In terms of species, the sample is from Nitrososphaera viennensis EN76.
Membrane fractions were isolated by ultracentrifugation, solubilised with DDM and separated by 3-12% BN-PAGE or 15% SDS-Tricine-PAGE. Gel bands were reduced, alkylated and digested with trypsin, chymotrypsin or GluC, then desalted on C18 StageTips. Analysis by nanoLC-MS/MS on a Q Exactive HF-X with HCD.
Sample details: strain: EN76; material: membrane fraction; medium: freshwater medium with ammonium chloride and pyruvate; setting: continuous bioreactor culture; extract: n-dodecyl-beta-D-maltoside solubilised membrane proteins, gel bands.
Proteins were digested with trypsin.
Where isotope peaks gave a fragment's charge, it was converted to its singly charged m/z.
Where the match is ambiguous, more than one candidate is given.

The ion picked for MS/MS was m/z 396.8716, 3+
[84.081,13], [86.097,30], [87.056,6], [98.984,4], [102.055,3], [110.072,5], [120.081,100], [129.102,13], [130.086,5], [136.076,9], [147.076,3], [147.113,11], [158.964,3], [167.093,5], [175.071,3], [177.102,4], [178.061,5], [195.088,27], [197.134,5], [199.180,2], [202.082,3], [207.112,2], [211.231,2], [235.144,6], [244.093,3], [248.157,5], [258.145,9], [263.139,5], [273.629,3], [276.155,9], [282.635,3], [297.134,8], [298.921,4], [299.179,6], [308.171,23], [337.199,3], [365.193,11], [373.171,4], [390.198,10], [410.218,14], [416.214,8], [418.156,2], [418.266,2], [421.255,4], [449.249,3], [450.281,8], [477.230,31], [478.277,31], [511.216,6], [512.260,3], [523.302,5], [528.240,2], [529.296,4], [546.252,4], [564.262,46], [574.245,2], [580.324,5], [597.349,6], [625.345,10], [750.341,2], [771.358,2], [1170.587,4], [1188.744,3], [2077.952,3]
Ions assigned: immonium K-17 = 84.081, immonium L/I = 86.097, immonium N = 87.056, immonium E = 102.055, immonium H = 110.072, immonium F = 120.081, y1-18 = 129.102, y1-17 = 130.086, int. SS-28 = 147.076, y1 = 147.113, a2 = 167.093, int. SS = 175.071, b2 = 195.088, int. SN = 202.082, int. NE = 244.093, y2-18 = 258.145, y5-18^2 = 273.629, y2 = 276.155, y5^2 = 282.635, b3 = 308.171, y3-17 = 373.171, y3 = 390.198, int. SSNE = 418.156, b4 = 421.255, a5 = 450.281, y4 = 477.230, b5 = 478.277, y5-18 = 546.252, y5 = 564.262, a6 = 597.349, b6 = 625.345, y7-18 = 750.341
Peptide matches:
- GHLLGFSSNEK	very strong
Modified residues: none
Theoretical neutral mass: 1187.5935 Da
Error: -0.4 ppm
Intensity explained: 74%
Protein match: succinate dehydrogenase (sdhB, A0A060HCL0)
Protein positions: 259-269
Protein's organism: Nitrososphaera viennensis